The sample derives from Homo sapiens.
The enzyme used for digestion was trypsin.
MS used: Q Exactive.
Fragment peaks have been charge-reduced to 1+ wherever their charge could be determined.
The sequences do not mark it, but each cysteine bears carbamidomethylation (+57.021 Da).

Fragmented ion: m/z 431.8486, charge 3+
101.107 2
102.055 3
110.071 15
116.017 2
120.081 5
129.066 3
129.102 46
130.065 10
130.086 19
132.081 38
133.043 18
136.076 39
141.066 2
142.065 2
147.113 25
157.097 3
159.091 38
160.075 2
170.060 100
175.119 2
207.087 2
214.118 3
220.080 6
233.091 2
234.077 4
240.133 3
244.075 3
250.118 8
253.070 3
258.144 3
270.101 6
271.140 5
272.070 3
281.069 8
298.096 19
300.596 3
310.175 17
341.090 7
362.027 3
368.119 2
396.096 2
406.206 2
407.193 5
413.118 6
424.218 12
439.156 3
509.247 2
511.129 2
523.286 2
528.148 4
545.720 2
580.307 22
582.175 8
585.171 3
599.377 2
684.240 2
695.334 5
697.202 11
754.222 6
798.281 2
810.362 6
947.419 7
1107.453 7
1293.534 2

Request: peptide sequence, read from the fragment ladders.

At charge 3+, a precursor m/z of 431.8486 gives a neutral mass of 1292.524 Da.

y fragments, read from the C-terminus, starting with one water and one proton (19.018):
y1 147.113: +128.095 = K
y2 310.175: +163.062 = Y
y3 424.218: +114.043 = N
y4 523.286: +99.068 = V
y5 580.307: +57.021 = G
y6 695.334: +115.027 = perhaps D
y7 810.362: +115.028 = D
y8 947.419: +137.057 = H
y9 1107.453: +160.034 = C(+57.02)
MH+ exceeds the last y ion by 186.08, corresponding to W

Partial sequence: WCHD<115.027>GVNYK.

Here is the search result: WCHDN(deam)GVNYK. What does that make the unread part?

115.027: N(deam), 115.027 by calculation
Total: 1292.524 Da calculated, 1292.524 Da from the precursor.

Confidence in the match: very strong, 99%
Ion assignments:
| m/z | ion |
|---|---|
| 101.11 | K immonium |
| 110.07 | H immonium |
| 129.10 | y1-H2O+ |
| 130.09 | y1-NH3+ |
| 133.04 | C(cam) immonium |
| 136.08 | Y immonium |
| 147.11 | y1+ |
| 159.09 | W immonium |
| 271.14 | int(GVN) |
| 310.18 | y2+ |
| 368.12 | int(HDN(deam)) |
| 406.21 | y3-H2O+ |
| 407.19 | y3-NH3+ |
| 424.22 | y3+ |
| 523.29 | y4+ |
| 528.15 | int(CHDN(deam)) |
| 545.72 | y9-NH3++ |
| 580.31 | y5+ |
| 695.33 | y6+ |
| 697.20 | b5-NH3+ |
| 754.22 | b6-NH3+ |
| 810.36 | y7+ |
| 947.42 | y8+ |
| 1107.45 | y9+ |
| 1293.53 | precursor+ |